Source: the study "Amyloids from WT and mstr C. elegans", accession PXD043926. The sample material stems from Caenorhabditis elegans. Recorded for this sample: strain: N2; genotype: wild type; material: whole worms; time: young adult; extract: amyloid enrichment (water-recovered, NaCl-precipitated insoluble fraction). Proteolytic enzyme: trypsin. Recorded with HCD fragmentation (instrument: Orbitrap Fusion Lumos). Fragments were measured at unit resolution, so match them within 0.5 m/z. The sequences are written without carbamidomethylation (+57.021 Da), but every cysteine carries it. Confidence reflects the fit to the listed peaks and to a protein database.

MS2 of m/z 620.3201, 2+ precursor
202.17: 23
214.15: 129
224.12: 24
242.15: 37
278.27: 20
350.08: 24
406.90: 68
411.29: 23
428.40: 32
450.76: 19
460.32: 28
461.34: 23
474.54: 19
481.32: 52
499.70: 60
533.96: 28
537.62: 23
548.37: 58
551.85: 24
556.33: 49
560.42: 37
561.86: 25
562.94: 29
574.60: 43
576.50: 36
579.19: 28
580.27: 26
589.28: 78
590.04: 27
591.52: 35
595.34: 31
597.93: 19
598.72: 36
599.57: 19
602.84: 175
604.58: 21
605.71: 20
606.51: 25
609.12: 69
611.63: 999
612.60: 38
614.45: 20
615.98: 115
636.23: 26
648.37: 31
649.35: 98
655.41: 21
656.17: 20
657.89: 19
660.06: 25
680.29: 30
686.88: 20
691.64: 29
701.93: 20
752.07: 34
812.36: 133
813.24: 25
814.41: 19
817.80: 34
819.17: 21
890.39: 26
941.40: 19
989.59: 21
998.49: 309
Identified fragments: y5 (548.37) | y6 +T (649.35) | y7 +Y (812.36) | y9 +GE (998.49) | y10++ +I (556.33) | b2 +QI (242.15) | b2-H2O (224.12) | b4-NH3 (411.29) | a2 or y2-H2O (214.15) | p-H2O++ (611.63) | y7 M+1 (813.24)
Top candidate: QIGEYTSTKGR
How sure: almost certain, 99%
Mods: none
Molecular formula: C52H86N16O19
Precursor mass error: +0.1 ppm
Cleavages seen: 5 of 10
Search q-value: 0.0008
From protein: Myosin-1 (myo-1, P02567)
Location: 1276-1286
Taxon: Caenorhabditis elegans
Precursor neutral mass: 1238.626 Da